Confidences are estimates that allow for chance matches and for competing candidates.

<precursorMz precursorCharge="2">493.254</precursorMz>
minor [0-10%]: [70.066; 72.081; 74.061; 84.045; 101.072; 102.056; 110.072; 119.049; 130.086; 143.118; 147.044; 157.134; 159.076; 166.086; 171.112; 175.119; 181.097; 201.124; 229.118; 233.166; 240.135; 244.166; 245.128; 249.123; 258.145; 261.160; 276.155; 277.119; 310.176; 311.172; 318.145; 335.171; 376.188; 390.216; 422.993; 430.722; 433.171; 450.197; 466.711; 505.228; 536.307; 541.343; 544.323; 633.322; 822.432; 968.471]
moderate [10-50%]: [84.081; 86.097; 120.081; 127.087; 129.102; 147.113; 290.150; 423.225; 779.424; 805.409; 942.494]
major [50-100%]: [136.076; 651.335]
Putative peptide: YK[+43.0058]DLFEK (confidence 0.80); or [+43.0058]-YKDLFEK (confidence 0.05)
These differ only in where the modification sits.
Protein: Dihydrolipoyllysine-residue succinyltransferase component of 2-oxoglutarate dehydrogenase complex (sucB, Q9I3D2); Position in protein: 223-229; Measured neutral mass: 984.493 Da
Ions assigned for the leading candidate:
imm. E-H2O 84.045
imm. K-NH3 84.081
imm. L/I 86.097
imm. E 102.056
imm. F 120.081
y1-H2O+ 129.102
y1-NH3+ 130.086
imm. Y 136.076
y1+ 147.113
internal-DL-CO 201.124
internal-DL 229.118
internal-LF-CO 233.166
internal-FE-CO 249.123
y2-H2O+ 258.145
internal-LF 261.160
y2+ 276.155
internal-FE 277.119
b2-NH3+ 318.145
b2+ 335.171
internal-DLF 376.188
y3+ 423.225
b3-NH3+ 433.171
b3+ 450.197
internal-DLFE 505.228
y4+ 536.307
y5-H2O+ 633.322
y5+ 651.335
y6-NH3+ 805.409
y6+ 822.432

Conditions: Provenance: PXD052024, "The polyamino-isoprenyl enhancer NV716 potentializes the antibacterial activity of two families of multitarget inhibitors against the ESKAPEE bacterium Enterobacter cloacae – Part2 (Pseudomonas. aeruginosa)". The origin of the sample is Pseudomonas aeruginosa BWHPSA046. Experimental condition: strain: PAO1; material: total cell lysate; extract: streptavidin enrichment of desthiobiotin-clicked proteins. For digestion, trypsin was used. Instrument: Q Exactive Plus. Processing: isotope clusters collapsed and converted to charge 1; other peaks left as measured.